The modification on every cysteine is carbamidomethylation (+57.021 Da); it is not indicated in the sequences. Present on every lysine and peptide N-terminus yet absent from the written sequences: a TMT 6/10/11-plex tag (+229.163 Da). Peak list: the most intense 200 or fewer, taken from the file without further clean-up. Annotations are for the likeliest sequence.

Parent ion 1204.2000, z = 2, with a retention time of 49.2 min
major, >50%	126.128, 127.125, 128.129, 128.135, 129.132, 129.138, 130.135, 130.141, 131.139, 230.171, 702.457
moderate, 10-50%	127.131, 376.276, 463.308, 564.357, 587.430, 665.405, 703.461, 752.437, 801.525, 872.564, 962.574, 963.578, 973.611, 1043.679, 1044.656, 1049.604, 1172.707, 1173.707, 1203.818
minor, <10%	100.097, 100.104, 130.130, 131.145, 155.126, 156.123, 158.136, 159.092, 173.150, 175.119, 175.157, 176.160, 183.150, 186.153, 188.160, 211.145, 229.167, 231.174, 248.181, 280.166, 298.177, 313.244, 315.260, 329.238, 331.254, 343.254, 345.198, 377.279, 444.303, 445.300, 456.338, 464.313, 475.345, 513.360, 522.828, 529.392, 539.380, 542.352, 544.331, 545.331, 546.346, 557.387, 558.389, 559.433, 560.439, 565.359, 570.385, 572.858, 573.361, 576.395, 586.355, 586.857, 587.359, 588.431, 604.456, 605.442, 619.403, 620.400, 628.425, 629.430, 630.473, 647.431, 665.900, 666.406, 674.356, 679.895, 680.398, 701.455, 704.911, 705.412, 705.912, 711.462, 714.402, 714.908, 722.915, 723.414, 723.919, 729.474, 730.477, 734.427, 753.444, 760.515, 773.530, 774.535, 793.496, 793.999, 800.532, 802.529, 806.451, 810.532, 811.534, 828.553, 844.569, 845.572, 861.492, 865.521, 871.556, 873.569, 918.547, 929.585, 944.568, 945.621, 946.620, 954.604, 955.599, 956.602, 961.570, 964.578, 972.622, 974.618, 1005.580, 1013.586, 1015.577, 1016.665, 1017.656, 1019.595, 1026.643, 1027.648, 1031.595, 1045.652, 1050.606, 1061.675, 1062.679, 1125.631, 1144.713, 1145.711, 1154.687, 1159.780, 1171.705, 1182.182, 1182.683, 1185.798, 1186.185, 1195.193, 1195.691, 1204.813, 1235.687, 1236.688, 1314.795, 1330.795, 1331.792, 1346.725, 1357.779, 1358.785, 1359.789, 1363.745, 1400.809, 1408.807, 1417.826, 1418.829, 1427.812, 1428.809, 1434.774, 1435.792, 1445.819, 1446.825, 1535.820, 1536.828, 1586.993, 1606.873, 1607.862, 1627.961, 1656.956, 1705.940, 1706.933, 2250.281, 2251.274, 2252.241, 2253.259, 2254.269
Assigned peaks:
376.276 y1 +K
463.308 y2 +S
564.357 y3 +T
665.405 y4 +T
752.437 y5 +S
865.521 y6 +L
962.574 y7 +P
1049.604 y8 +S
1235.687 y9 +W
1363.745 y10 +Q
1434.774 y11 +A
1535.820 y12 +T
1606.873 y13 +A
1705.940 y14 +V
587.430 b1 +K
702.457 b2 +D
801.525 b3 +V
872.564 b4 +A
973.611 b5 +T
1044.656 b6 +A
1172.707 b7 +Q
1358.785 b8 +W
679.895 b8++
1445.819 b9 +S
723.414 b9++
445.300 y2-H2O
546.346 y3-H2O
734.427 y5-H2O
944.568 y7-H2O
1031.595 y8-H2O
1346.725 y10-NH3
955.599 b5-H2O
1026.643 b6-H2O
1154.687 b7-H2O
1427.812 b9-H2O
714.402 b9-H2O++
559.433 a1
773.530 a3
844.569 a4
945.621 a5
1144.713 a7
1330.795 a8
1417.826 a9
1195.193 prec-H2O++
183.150 internal PL-CO
211.145 internal PL
280.166 internal SPL-H2O
298.177 internal SPL
159.092 imm. W
230.171 intact tag
126.128 reporter
127.125 reporter
127.131 reporter
128.129 reporter
128.135 reporter
129.132 reporter
129.138 reporter
130.130 reporter
130.135 reporter
130.141 reporter
131.139 reporter
131.145 reporter
231.174 intact tag iso1
377.279 y1 iso1
464.313 y2 iso1
560.439 a1 iso1
565.359 y3 iso1
588.431 b1 iso1
666.406 y4 iso1
680.398 b8++ iso1
703.461 b2 iso1
714.908 b9-H2O++ iso1
723.919 b9++ iso1
753.444 y5 iso1
774.535 a3 iso1
802.529 b3 iso1
845.572 a4 iso1
873.569 b4 iso1
946.620 a5 iso1
956.602 b5-H2O iso1
963.578 y7 iso1
964.578 y7 iso2
974.618 b5 iso1
1027.648 b6-H2O iso1
1045.652 b6 iso1
1050.606 y8 iso1
1145.711 a7 iso1
1173.707 b7 iso1
1195.691 prec-H2O++ iso1
1236.688 y9 iso1
1331.792 a8 iso1
1359.789 b8 iso1
1418.829 a9 iso1
1428.809 b9-H2O iso1
1446.825 b9 iso1
1536.828 y12 iso1
1706.933 y14 iso1
Proposed sequence: KDVATAQWSPLSTTSK, 99%
Elemental formula: C99[13C]12H182N23[15N]3O32
Calculated monoisotopic mass: 2406.3727 Da
Explained intensity: 82%
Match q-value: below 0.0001

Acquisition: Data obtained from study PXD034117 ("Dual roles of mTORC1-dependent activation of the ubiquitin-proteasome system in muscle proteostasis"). The biological material was derived from Mus musculus. Sample conditions: material: skeletal muscle. enzyme=trypsin. The measurements were made on Q Exactive HF.